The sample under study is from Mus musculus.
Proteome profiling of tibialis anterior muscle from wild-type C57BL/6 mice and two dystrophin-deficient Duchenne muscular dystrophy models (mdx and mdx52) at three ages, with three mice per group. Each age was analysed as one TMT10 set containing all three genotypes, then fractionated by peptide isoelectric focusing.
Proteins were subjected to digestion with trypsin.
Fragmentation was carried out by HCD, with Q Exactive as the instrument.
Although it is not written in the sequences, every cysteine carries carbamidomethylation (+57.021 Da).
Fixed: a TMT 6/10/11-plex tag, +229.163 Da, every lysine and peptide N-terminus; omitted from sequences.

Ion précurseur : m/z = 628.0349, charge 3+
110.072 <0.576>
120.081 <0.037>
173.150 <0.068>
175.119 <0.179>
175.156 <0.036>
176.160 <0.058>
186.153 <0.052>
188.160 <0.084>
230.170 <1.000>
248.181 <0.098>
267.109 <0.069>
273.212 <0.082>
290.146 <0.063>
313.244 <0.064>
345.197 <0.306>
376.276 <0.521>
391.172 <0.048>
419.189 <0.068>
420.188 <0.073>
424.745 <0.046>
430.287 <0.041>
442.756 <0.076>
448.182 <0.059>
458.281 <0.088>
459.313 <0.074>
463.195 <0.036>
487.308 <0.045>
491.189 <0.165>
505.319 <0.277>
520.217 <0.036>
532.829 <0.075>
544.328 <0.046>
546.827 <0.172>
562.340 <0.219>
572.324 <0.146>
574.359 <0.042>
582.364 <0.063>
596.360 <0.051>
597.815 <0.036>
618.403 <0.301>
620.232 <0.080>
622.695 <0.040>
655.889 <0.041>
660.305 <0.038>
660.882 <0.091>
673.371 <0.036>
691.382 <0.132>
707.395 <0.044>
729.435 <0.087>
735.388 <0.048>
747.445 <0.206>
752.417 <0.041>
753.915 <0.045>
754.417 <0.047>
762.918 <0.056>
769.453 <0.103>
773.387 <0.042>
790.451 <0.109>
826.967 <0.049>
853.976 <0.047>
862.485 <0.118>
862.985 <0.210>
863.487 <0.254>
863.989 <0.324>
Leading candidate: DLNYKVEGEK, 99%
Elemental formula: C76[13C]12H143N16[15N]3O25 | Monoisotopic mass: 1881.0816 Da | Bond coverage: 9 of 9 | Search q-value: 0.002 | Stretches of unproven order: none
Ion assignments: 230.170 [tag ion]; 345.197 [b1]; 376.276 [y1]; 430.287 [a2]; 458.281 [b2]; 487.308 [y2-H2O]; 505.319 [y2]; 544.328 [a3]; 546.827 [b5^2]; 562.340 [y3]; 572.324 [b3]; 574.359 [y6^2]; 596.360 [b6^2]; 655.889 [y7^2]; 660.882 [b7^2]; 673.371 [y4-H2O]; 691.382 [y4]; 707.395 [a4]; 735.388 [b4]; 753.915 [b9^2]; 754.417 [b9^2+i]; 769.453 [y9^2]; 790.451 [y5]